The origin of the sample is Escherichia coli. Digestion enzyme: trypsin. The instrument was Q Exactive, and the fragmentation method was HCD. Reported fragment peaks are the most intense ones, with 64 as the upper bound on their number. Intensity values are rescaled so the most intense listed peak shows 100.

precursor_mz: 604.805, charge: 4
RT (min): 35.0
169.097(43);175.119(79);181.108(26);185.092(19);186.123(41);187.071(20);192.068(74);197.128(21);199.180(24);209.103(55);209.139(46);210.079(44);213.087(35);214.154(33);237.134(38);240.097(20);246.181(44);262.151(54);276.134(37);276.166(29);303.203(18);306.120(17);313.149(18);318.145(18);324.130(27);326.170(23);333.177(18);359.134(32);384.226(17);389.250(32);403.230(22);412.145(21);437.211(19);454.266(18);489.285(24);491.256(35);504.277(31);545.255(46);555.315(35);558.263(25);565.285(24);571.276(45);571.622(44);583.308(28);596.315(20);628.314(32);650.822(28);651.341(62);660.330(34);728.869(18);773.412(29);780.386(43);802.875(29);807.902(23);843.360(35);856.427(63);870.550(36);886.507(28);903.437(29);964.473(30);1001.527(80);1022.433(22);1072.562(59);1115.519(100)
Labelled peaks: y1 175.119, y2 276.166, y4 491.256, y5 628.314, y7 903.437, y9 1115.519, y9^2 558.263, y10^2 650.822, y12^2 728.869, y14^2 807.902, y15^2 856.427, b12^2 651.341, b3-H2O 318.145, int. PGTG 313.149
ID: STFQQLPGTGVK(cam)PDQFHSQTR
Conf.: 0.90
Matched intensity: 25%
Organism: Escherichia coli
Neutral mass: 2415.191 Da
Stretches of unproven order: S1-L6, G8-T9, G10-V11, P13-D14, Q15-F16, S18-Q19